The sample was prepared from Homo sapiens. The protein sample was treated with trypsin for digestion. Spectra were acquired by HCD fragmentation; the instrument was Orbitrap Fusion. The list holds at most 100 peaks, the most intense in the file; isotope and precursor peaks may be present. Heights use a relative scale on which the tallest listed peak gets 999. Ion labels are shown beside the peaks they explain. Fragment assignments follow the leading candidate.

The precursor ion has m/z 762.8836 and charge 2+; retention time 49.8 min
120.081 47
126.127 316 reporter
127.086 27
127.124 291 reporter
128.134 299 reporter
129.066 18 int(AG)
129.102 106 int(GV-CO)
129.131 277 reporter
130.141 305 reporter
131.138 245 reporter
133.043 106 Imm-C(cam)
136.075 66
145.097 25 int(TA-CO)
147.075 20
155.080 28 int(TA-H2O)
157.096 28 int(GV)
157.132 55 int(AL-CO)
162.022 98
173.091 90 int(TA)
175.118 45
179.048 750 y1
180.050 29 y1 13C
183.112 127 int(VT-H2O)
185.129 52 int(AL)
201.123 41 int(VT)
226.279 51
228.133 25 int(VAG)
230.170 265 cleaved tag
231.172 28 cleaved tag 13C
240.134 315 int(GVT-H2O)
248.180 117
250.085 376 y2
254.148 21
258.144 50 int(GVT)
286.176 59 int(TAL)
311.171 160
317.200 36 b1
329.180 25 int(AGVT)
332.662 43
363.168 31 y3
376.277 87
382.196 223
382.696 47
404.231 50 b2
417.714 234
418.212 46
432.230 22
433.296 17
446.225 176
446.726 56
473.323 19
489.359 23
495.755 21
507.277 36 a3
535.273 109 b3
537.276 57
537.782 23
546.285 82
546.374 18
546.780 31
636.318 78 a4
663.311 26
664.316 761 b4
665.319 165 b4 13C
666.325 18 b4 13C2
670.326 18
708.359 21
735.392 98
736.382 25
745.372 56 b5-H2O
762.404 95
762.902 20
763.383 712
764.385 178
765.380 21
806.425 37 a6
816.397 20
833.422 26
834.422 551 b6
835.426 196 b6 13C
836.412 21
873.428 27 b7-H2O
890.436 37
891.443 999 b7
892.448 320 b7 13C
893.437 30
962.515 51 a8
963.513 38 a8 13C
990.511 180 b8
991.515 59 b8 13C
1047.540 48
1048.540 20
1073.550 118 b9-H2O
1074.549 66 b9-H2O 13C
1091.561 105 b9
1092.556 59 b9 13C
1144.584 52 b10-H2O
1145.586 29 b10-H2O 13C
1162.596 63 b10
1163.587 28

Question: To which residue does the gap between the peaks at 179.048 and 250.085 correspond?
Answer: A gap of 71.037 fits alanine (A), residue mass 71.037.

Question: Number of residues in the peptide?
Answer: A total of 13 residues.

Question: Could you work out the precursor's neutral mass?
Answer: M = (m/z − 1.00728) × 2 = 1523.753 Da.

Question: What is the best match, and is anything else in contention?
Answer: (tmt)-SSMEVAGVTALAC(cam) (confidence 0.99)